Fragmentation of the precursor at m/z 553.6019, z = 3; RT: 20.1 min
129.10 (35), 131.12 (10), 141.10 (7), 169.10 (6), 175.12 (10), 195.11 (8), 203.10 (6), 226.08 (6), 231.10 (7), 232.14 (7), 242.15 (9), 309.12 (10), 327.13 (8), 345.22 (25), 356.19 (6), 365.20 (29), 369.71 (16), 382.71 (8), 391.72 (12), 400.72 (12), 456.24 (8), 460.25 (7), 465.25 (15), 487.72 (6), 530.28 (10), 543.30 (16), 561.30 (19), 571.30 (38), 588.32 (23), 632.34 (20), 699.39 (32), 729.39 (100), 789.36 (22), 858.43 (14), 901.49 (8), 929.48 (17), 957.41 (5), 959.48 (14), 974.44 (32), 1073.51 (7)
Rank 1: IQS(+27.99)QTVGQGSDAHFR (0.25); else IQSQT(+27.99)VGQGSDAHFR (0.15)
These differ only in where the modification sits.
Observed mass: 1657.784 Da
Peaks accounted for (top candidate): 175.12 y1, 530.28 y4, 789.36 y7, 974.44 y9, 487.72 y9^2, 1073.51 y10, 242.15 b2, 957.41 y9-NH3

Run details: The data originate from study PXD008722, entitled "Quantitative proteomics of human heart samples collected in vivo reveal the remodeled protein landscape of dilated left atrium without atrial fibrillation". Taxonomy: Homo sapiens. The sample: material: right atrium biopsy; clinical group: mitral valve regurgitation; fraction: 1. Enzyme used for proteolysis: trypsin. Spectra from Q Exactive, fragmentation method HCD.